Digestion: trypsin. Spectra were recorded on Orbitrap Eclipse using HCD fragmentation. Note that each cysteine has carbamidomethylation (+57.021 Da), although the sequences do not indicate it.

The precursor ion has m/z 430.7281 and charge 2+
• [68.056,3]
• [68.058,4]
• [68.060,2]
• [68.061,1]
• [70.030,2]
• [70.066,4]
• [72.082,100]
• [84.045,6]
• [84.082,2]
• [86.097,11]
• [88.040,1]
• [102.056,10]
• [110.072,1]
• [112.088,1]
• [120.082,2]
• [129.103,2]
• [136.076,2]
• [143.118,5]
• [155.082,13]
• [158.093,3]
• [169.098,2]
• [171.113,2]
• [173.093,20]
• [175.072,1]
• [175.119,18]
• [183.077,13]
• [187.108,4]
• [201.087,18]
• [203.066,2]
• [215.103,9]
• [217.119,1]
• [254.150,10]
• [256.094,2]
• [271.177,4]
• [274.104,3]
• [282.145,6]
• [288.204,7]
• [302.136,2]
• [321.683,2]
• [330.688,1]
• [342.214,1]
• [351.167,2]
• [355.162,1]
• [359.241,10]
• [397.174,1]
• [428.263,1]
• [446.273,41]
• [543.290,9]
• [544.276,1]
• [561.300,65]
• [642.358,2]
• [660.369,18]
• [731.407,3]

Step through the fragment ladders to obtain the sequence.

Precursor at m/z 430.7281 and 2+, hence neutral mass 859.442 Da.

With water plus a proton (19.018) as the starting point, the y ladder from the C-terminus reads:
y1 175.119: +156.101 = R
y2 288.204: +113.085 = L/I
y3 359.241: +71.037 = A
y4 446.273: +87.032 = S
y5 561.300: +115.027 = D
y6 660.369: +99.069 = V
y7 731.407: +71.038 = A
Last y ion to whole peptide (MH+): 129.04 = E

The sequence assigned to this spectrum is EAVDSALR, and its computed mass is 859.440 Da. Note that the steps do not separate L from I.

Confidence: 99%
Identified fragments: 72.082 is imm. V, 561.300 is y5, 446.273 is y4, 173.093 is a2, 175.119 is y1, 201.087 is b2, 660.369 is y6, 183.077 is b2-H2O, 86.097 is imm. L/I, 102.056 is a1, 359.241 is y3, 543.290 is y5-H2O, 215.103 is internal VD, 288.204 is y2, 282.145 is b3-H2O, 84.045 is imm. E-H2O, 143.118 is internal AV-CO, 271.177 is y2-NH3, 187.108 is internal VD-CO, 731.407 is y7, 158.093 is y1-NH3, 274.104 is internal DSA, 203.066 is internal DS, 171.113 is internal AV, 256.094 is internal DSA-H2O, 302.136 is internal VDS, 321.683 is y6-H2O^2, 642.358 is y6-H2O, 428.263 is y4-H2O, 544.276 is y5-NH3, 342.214 is y3-NH3, 175.072 is internal DS-CO, 330.688 is y6^2, 88.040 is imm. D, 397.174 is b4-H2O, 112.088 is imm. R-NH3